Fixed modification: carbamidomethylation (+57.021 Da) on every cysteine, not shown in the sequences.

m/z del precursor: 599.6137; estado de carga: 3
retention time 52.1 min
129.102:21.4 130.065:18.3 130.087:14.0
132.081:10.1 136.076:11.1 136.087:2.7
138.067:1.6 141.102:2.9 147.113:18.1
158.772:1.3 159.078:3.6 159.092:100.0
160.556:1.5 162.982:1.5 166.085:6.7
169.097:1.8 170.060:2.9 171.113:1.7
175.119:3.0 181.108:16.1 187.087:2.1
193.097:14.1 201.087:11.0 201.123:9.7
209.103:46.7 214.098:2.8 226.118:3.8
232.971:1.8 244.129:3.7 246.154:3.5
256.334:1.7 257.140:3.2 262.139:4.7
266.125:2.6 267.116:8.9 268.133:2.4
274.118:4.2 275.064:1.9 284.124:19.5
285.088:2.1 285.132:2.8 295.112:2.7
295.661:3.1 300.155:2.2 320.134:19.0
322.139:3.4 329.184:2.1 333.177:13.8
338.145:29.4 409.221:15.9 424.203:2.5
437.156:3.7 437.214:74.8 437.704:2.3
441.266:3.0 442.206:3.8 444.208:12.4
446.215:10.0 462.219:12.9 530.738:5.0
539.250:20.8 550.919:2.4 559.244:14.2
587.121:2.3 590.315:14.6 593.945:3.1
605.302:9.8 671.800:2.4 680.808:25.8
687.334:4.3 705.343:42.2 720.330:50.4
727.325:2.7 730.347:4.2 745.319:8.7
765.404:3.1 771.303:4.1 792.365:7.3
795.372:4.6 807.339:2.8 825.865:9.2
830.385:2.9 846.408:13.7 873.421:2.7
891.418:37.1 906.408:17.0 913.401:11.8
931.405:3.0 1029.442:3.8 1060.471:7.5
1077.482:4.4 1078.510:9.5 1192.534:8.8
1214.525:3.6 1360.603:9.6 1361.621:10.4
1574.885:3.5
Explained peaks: 147.113 [y1 +K] | 262.139 [y2 +D] | 333.177 [y3 +A] | 462.219 [y4 +E] | 590.315 [y5 +K] | 295.661 [y5++] | 705.343 [y6 +D] | 891.418 [y7 +W] | 446.215 [y7++] | 539.250 [y8++ +W] | 1192.534 [y9 +D] | 1360.603 [y11 +PA] | 680.808 [y11++] | 730.347 [y12++ +V] | 830.385 [y14++ +AE] | 209.103 [b2 +HA] | 338.145 [b3 +E] | 437.214 [b4 +V] | 605.302 [b6 +PA] | 720.330 [b7 +D] | 906.408 [b8 +W] | 825.865 [b14++] | 129.102 [y1-H2O] | 130.087 [y1-NH3] | 244.129 [y2-H2O] | 444.208 [y4-H2O] | 687.334 [y6-H2O] | 437.704 [y7-NH3++] | 1060.471 [y8-NH3] | 530.738 [y8-NH3++] | 671.800 [y11-H2O++] | 320.134 [b3-H2O] | 181.108 [a2] | 409.221 [a4] | 141.102 [internal PA-CO] | 169.097 [internal PA] | 201.087 [internal AE] | 284.124 [internal PAD] | 300.155 [internal AEV] | 329.184 [internal KEA] | 159.092 [Imm-W]
Peptide: HAEVPADWWDKEADK
Match confidence: secure, 99%
Also possible: none found
Molecular formula: C81H113N21O26
Calculated mass: 1795.8166 Da
Share of listed intensity explained: 73%
Bond coverage: 13 of 14
Protein match: Chromodomain-helicase-DNA-binding protein 7 (CHD7, Q9P2D1)
Location: 1778-1792
Species: Homo sapiens
Observed mass: 1795.819 Da
Order taken from the database: P5-A6

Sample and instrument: Sample source (organism): Homo sapiens. Recorded for this sample: strain: LoVo. Fragmentation technique: HCD.